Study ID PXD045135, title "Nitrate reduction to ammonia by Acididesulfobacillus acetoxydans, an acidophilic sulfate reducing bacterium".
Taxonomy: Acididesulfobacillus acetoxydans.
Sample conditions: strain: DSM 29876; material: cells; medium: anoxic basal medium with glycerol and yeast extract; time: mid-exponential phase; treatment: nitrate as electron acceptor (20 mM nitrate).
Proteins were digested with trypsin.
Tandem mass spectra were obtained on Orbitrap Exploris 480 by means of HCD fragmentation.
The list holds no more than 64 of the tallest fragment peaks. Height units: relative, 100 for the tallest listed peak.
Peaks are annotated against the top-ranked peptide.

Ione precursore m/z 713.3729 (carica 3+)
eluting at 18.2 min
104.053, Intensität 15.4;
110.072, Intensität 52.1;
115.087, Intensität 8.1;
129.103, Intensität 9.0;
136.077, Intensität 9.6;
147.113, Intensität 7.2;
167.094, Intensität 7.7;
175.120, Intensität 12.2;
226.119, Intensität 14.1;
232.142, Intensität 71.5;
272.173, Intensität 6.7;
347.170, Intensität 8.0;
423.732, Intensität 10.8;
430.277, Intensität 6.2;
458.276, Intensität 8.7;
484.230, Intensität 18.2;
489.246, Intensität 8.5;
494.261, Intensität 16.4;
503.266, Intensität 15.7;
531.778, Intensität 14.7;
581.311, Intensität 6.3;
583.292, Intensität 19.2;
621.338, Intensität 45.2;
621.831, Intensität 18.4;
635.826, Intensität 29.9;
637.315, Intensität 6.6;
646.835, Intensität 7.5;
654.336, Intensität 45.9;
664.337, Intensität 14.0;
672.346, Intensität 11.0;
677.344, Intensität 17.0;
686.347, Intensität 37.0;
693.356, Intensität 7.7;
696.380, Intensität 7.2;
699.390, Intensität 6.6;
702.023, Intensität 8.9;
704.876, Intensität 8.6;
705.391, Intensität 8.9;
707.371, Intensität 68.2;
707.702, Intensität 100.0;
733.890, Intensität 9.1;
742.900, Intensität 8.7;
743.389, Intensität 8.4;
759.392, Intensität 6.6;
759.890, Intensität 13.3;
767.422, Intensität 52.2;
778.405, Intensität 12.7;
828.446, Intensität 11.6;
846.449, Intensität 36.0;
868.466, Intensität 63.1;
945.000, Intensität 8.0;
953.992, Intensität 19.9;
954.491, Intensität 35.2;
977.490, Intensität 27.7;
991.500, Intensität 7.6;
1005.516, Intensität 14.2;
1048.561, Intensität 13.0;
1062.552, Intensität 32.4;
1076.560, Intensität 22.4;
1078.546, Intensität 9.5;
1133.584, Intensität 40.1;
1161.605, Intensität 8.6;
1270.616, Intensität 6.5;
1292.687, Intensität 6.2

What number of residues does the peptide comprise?
19 residues.

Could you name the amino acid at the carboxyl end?
The residue is arginine (R).

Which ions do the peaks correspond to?
m/z 175.12: y1 +R
m/z 232.14: y2 +G
m/z 347.17: y3 +D
m/z 484.23: y4 +H
m/z 583.29: y5 +V
m/z 654.34: y6 +A
m/z 767.42: y7 +I
m/z 868.47: y8 +T
m/z 1005.52: y9 +H
m/z 503.27: y9(2+)
m/z 1062.55: y10 +G
m/z 531.78: y10(2+)
m/z 1161.61: y11 +V
m/z 581.31: y11(2+)
m/z 646.84: y12(2+) +M
m/z 759.39: y14(2+) +PQ
m/z 991.50: y18(2+)
m/z 458.28: b4
m/z 621.34: b5 +Y
m/z 846.45: b7 +PQ
m/z 423.73: b7(2+)
m/z 977.49: b8 +M
m/z 489.25: b8(2+)
m/z 1076.56: b9 +V
m/z 1133.58: b10 +G
m/z 635.83: b11(2+) +H
m/z 686.35: b12(2+) +T
m/z 742.90: b13(2+) +I
m/z 778.41: b14(2+) +A
m/z 953.99: b17(2+) +VHD
m/z 637.32: y6-NH3
m/z 494.26: y9-H2O(2+)
m/z 828.45: b7-H2O
m/z 677.34: b12-H2O(2+)
m/z 733.89: b13-H2O(2+)
m/z 430.28: a4
m/z 1048.56: a9
m/z 707.37: parent-H2O(3+)
m/z 707.70: parent-NH3(3+)
m/z 226.12: internal-PQ
m/z 104.05: Imm-M
m/z 110.07: Imm-H
m/z 136.08: Imm-Y
m/z 954.49: b17(2+) M+1

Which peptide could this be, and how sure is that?
RSTIYPQMVGHTIAVHDGR [very strong, 99%]

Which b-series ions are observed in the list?
b4, b5, b7, b8, b9, b10, b11, b12, b13, b14 and b17.

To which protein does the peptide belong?
Small ribosomal subunit protein uS19 (rpsS, A0A8S0Y1Z7), residues 37 to 55.